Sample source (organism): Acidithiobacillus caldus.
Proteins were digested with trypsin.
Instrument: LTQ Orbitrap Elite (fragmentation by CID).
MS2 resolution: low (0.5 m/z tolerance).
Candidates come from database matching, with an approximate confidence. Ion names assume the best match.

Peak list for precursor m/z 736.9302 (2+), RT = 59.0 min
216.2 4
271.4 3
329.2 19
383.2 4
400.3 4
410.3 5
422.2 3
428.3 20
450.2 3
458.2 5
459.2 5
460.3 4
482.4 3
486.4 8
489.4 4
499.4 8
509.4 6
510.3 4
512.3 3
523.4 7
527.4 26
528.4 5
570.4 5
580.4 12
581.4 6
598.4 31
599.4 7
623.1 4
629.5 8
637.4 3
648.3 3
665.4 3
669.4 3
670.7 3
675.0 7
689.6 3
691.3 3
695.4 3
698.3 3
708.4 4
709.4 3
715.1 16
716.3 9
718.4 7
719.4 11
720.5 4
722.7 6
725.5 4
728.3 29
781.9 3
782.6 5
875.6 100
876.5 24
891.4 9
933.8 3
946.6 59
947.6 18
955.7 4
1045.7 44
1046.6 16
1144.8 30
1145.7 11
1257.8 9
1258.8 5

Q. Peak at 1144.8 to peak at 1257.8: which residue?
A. The match is leucine or isoleucine (L/I): gap 113.0, residue mass 113.1.

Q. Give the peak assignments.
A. y(7) 665.4, y(9) +PI 875.6, y(10) +A 946.6, y(11) +V 1045.7, y(11) 2+ 523.4, y(12) +V 1144.8, y(13) +I 1257.8, y(13) 2+ 629.5, b(2) +SQ 216.2, b(3) +I 329.2, b(4) +V 428.3, b(5) +V 527.4, b(6) +A 598.4, b(7) +P 695.4, b(9) +IF 955.7, b(4)-H2O 410.3, b(5)-H2O 509.4, b(6)-H2O 580.4, a(4) 400.3, a(5) 499.4, a(6) 570.4, precursor-H2O 2+ 728.3, b(5) isotope 528.4, b(6) isotope 599.4, y(9) isotope 876.5, y(10) isotope 947.6, y(11) isotope 1046.6, y(12) isotope 1145.7, y(13) isotope 1258.8

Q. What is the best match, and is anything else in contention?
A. SQIVVAPIFSGAGVK 0.99

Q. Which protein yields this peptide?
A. Glycosyltransferase (BAE30_01240, A0A1E7Z2F4), residues 202 to 216.

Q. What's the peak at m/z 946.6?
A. You are looking at y(10) at m/z 946.6, which corresponds to the last 10 residues (APIFSGAGVK), charge 1+.